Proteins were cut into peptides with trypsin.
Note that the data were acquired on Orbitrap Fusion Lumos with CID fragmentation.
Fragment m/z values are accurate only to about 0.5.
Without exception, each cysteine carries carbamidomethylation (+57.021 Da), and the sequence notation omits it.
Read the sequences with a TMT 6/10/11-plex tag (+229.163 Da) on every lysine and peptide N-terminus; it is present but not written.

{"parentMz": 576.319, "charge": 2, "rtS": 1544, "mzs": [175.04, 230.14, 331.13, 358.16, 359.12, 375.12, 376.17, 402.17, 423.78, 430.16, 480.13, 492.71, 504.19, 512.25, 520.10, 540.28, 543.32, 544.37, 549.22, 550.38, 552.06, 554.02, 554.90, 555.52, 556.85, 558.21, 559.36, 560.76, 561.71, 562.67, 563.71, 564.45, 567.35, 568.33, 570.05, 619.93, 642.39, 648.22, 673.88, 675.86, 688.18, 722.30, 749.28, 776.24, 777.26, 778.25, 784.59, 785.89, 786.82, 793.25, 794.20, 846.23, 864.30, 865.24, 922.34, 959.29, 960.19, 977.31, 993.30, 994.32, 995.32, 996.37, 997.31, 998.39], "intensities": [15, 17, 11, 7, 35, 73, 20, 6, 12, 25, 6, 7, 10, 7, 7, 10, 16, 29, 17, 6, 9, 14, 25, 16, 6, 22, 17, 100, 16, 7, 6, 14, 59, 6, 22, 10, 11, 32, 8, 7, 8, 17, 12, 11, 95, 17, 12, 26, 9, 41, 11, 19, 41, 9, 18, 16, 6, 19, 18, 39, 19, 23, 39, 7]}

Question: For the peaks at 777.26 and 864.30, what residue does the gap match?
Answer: The interval measures 87.04 and matches serine (S), residue mass 87.03.

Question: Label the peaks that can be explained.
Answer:
* 175.04 = y1
* 331.13 = a1
* 358.16 = y3-NH3
* 359.12 = b1
* 375.12 = y3
* 376.17 = y3 13C
* 402.17 = a2
* 430.16 = b2
* 504.19 = y4
* 549.22 = a3
* 558.21 = y5-NH3
* 567.35 = precursor-H2O²⁺
* 648.22 = b4
* 722.30 = y6
* 749.28 = a5
* 776.24 = y7-NH3
* 777.26 = b5
* 778.25 = b5 13C
* 793.25 = y7
* 794.20 = y7 13C
* 846.23 = b6-H2O
* 864.30 = b6
* 865.24 = b6 13C
* 959.29 = b7-H2O
* 960.19 = b7-H2O 13C
* 977.31 = b7

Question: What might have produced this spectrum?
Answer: EAFAESLR [almost certain, 98%]

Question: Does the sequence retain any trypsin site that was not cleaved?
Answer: Missed sites: 0.

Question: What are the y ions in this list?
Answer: y1, y3, y4, y6 and y7.

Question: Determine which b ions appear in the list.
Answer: b1, b2, b4, b5, b6 and b7.